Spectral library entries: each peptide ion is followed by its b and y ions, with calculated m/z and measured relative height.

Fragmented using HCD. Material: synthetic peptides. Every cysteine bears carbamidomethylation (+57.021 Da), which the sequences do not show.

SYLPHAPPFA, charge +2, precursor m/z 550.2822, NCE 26
237.1234 5 y(2)
251.1026 100 b(2)
334.1761 12 y(3)
335.1714 4 b(6)(2+)
364.1867 17 b(3)
383.6978 28 b(7)(2+)
425.2345 11 y(8)(2+)
431.2289 70 y(4)
432.2242 39 b(8)(2+)
502.2660 15 y(5)
505.7584 5 b(9)(2+)
506.7662 2 y(9)(2+)
598.2984 3 b(5)
639.3250 12 y(6)
669.3355 25 b(6)
736.3777 97 y(7)
766.3882 27 b(7)
849.4617 58 y(8)
863.4410 5 b(8)
1010.5094 18 b(9)

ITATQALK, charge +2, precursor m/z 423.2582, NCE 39
147.1128 88 y(1)
215.1390 39 b(2)
260.1969 74 y(2)
286.1761 7 b(3)
331.2340 100 y(3)
459.2926 36 y(4)
560.3402 70 y(5)
586.3195 3 b(6)
631.3774 84 y(6)
732.4250 93 y(7)

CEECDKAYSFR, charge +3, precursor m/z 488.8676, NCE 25
175.1190 4 y(1)
286.6450 4 y(4)(2+)
290.0805 16 b(2)
322.1874 1 y(2)
386.2110 11 y(6)(2+)
409.2194 33 y(3)
411.6415 3 b(6)(2+)
419.1231 7 b(3)
443.7245 8 y(7)(2+)
447.1600 8 b(7)(2+)
523.7398 34 y(8)(2+)
572.2827 39 y(4)
579.1537 2 b(4)
588.2611 100 y(9)(2+)
643.3198 31 y(5)
652.7824 41 y(10)(2+)
694.1807 7 b(5)
771.4148 2 y(6)
822.2757 4 b(6)
886.4418 3 y(7)
893.3128 4 b(7)